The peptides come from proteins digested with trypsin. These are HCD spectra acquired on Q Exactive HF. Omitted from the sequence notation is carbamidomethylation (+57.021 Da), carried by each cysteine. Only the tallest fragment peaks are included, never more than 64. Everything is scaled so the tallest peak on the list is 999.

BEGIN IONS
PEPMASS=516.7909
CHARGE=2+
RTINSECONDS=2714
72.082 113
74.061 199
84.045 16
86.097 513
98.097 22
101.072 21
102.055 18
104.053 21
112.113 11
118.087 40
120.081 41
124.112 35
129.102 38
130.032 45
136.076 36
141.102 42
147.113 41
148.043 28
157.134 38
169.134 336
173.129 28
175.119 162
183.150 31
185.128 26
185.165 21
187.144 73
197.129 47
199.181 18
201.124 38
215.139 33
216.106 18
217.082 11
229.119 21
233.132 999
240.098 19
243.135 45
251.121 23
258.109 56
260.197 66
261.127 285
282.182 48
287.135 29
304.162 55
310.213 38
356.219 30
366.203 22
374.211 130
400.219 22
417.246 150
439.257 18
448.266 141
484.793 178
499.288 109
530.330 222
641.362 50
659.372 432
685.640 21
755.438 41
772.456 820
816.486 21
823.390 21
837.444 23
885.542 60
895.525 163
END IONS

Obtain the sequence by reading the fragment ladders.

From precursor m/z 516.7909 and charge 2+, the neutral mass comes to 1031.567 Da.

For the y series, read from the C-terminus and start from water plus a proton (19.018):
y1 175.119: +156.101 = R
y2 304.162: +129.043 = E
y3 417.246: +113.084 = L/I
y4 530.330: +113.084 = L/I
y5 659.372: +129.042 = E
y6 772.456: +113.084 = L/I
y7 885.542: +113.086 = L/I
Spacing between the final y ion and MH+: 147.03 = M(+15.99)

b series from the N-terminal end, starting value H+ (1.007):
b2 261.127: +260.120 = perhaps L/I + M(+15.99), or P + Y (order unknown)
b3 374.211: +113.084 = L/I

The matched peptide is M(+15.99)ILELIER, calculated mass 1031.569 Da. The steps do not tell L from I, so the letters chosen there are not shown by the ladders.

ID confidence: 0.99
Assigned peaks:
imm E-18 84.045
imm L/I 86.097
imm E 102.055
imm M 104.053
y1 175.119
b2-64 197.129
internal LE-28 215.139
a2 233.132
internal LE 243.135
b2 261.127
y2-17 287.135
y2 304.162
b3-64 310.213
internal ILE 356.219
b3 374.211
y3-17 400.219
y3 417.246
b4-64 439.257
precursor-64^2 484.793
y4 530.330
y5-18 641.362
y5 659.372
y6 772.456
y7 885.542